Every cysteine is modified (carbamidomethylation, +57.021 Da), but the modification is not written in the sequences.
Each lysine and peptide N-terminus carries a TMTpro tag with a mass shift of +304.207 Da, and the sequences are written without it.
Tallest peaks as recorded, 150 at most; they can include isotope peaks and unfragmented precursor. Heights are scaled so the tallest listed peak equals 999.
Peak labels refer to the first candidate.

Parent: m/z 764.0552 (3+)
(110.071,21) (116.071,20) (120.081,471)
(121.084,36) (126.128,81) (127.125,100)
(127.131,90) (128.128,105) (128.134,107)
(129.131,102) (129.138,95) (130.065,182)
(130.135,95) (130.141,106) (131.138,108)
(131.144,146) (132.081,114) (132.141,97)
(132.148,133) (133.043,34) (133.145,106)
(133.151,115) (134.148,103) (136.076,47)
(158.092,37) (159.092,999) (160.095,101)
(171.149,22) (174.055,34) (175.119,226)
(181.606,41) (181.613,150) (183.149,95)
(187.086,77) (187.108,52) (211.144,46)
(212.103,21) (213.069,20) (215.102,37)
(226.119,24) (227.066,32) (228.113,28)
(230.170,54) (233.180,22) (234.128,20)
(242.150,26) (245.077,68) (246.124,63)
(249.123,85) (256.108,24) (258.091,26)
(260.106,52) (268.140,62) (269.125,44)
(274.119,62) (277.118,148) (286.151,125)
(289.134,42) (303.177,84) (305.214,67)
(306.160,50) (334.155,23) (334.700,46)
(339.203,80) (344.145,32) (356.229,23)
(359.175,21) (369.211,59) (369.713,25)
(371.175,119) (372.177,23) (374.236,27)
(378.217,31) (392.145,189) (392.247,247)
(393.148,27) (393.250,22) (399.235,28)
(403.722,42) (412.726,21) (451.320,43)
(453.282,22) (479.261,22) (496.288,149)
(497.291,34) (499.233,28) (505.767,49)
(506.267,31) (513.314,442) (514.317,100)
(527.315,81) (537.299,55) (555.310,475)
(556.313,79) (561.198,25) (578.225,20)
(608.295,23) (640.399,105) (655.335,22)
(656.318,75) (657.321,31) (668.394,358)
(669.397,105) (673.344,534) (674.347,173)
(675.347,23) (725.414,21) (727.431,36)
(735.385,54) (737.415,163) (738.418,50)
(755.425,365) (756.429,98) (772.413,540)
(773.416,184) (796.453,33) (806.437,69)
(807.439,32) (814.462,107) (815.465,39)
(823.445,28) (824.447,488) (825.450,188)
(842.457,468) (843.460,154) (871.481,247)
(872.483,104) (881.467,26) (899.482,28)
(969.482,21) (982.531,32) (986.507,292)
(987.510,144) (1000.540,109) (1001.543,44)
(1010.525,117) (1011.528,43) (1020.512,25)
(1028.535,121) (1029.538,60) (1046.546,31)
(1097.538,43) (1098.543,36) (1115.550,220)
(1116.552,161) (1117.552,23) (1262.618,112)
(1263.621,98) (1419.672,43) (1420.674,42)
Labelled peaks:
175.12 y1 +R
303.18 y2 +Q
513.31 y4 +PI
673.34 y5 +C
772.41 y6 +V
871.48 y7 +V
986.51 y8 +D
1115.55 y9 +E
1262.62 y10 +F
392.25 b1 +S
555.31 b2 +Y
668.39 b3 +L
755.43 b4 +S
842.46 b5 +S
1028.54 b6 +W
1419.67 b9 +FED
158.09 y1-NH3
286.15 y2-NH3
399.24 y3-NH3
496.29 y4-NH3
656.32 y5-NH3
969.48 y8-NH3
1097.54 y9-H2O
537.30 b2-H2O
737.42 b4-H2O
824.45 b5-H2O
1010.53 b6-H2O
527.32 a2
640.40 a3
727.43 a4
814.46 a5
1000.54 a6
183.15 internal-PI-CO
187.11 internal-DV-CO
211.14 internal-PI
215.10 internal-DV
227.07 internal-ED-H2O
242.15 internal-IQ
245.08 internal-ED
246.12 internal-SW-CO
249.12 internal-FE-CO
256.11 internal-SW-H2O
258.09 internal-CP
260.11 internal-VC
274.12 internal-SW
277.12 internal-FE
306.16 internal-WF-CO
334.16 internal-WF
339.20 internal-PIQ
344.15 internal-EDV
359.18 internal-VVC
371.18 internal-CPI
392.15 internal-FED
499.23 internal-CPIQ
578.23 internal-WFED
120.08 Imm-F
133.04 Imm-C(cam)
136.08 Imm-Y
159.09 Imm-W
305.21 intact tag
126.13 tag reporter
127.13 tag reporter
127.13 tag reporter
128.13 tag reporter
128.13 tag reporter
129.13 tag reporter
129.14 tag reporter
130.14 tag reporter
130.14 tag reporter
131.14 tag reporter
131.14 tag reporter
132.14 tag reporter
132.15 tag reporter
133.15 tag reporter
133.15 tag reporter
134.15 tag reporter
121.08 Imm-F isotope
160.10 Imm-W isotope
372.18 internal-CPI isotope
393.15 internal-FED isotope
393.25 b1 isotope
497.29 y4-NH3 isotope
514.32 y4 isotope
556.31 b2 isotope
657.32 y5-NH3 isotope
669.40 b3 isotope
674.35 y5 isotope
675.35 y5 2nd isotope
738.42 b4-H2O isotope
756.43 b4 isotope
773.42 y6 isotope
815.47 a5 isotope
825.45 b5-H2O isotope
843.46 b5 isotope
872.48 y7 isotope
987.51 y8 isotope
1001.54 a6 isotope
1011.53 b6-H2O isotope
1029.54 b6 isotope
1098.54 y9-H2O isotope
1116.55 y9 isotope
1117.55 y9 2nd isotope
1263.62 y10 isotope
1420.67 b9 isotope
Possible peptides:
* SYLSSWFEDVVCPIQR (confidence 0.99)
Formula: C98[13C]7H157N23[15N]2O30S
Share of listed intensity explained: 88%
Backbone bonds with an ion: 14 of 15
Protein match: Protein Njmu-R1 (C17orf75, Q9HAS0)
Organism: Homo sapiens
Neutral mass: 2289.144 Da

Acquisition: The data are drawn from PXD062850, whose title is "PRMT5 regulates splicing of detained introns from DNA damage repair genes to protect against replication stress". In terms of species, the sample is from Homo sapiens. Experimental condition: material: Merkel cell carcinoma cells. Digestion enzyme: trypsin. Data were collected with HCD fragmentation on Orbitrap Eclipse.